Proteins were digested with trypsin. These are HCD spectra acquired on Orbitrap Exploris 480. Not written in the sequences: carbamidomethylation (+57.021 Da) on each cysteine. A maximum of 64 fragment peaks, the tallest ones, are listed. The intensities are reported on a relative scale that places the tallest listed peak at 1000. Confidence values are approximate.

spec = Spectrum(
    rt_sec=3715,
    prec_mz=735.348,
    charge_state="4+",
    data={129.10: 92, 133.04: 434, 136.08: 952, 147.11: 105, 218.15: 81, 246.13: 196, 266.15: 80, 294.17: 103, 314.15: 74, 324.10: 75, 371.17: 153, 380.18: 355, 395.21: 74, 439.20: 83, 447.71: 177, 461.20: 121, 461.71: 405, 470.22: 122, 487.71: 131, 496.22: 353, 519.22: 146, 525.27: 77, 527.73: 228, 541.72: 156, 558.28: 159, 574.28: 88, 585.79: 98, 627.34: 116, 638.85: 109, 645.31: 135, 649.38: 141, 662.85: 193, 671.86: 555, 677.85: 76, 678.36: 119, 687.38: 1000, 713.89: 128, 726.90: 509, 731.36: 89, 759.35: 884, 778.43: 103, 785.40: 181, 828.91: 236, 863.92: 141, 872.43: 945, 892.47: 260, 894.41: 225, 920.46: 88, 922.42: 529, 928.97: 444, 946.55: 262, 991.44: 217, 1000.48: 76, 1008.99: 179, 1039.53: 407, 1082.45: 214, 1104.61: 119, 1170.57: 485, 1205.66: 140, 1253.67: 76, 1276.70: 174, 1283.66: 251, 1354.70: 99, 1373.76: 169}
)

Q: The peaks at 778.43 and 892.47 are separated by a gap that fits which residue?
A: A gap of 114.04 fits asparagine (N), residue mass 114.04.

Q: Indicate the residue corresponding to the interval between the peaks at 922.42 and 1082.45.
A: The gap is 160.03, which matches cysteine (C) with carbamidomethylation, residue mass 160.03.

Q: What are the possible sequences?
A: RHTYSNYCISSTNALMFNESMRKK
Reliability: firm

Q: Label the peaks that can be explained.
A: {"147.11": "y1", "649.38": "y5", "778.43": "y6", "892.47": "y7", "1039.53": "y8", "1170.57": "y9", "585.79": "y9^2+", "1283.66": "y10", "1354.70": "y11", "677.85": "y11^2+", "785.40": "y13^2+", "828.91": "y14^2+", "872.43": "y15^2+", "928.97": "y16^2+", "1008.99": "y17^2+", "294.17": "b2", "395.21": "b3", "558.28": "b4", "645.31": "b5", "759.35": "b6", "380.18": "b6^2+", "922.42": "b7", "461.71": "b7^2+", "1082.45": "b8", "541.72": "b8^2+", "129.10": "y1-H2O", "863.92": "y15-NH3^2+", "920.46": "y16-NH3^2+", "1000.48": "y17-NH3^2+", "314.15": "b5-H2O^2+", "371.17": "b6-H2O^2+", "731.36": "a6", "324.10": "YC internal", "133.04": "imm(C(cam))", "136.08": "imm(Y)"}

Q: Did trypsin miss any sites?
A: 3 in total, after R1, R22 and K23.

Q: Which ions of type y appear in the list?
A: y1, y5, y6, y7, y8, y9, y10, y11, y13, y14, y15, y16 and y17.

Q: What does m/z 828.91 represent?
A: Assignment for m/z 828.91: y14^2+, i.e. the last 14 residues (STNALMFNESMRKK), charge 2+.

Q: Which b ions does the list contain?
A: b2, b3, b4, b5, b6, b7 and b8.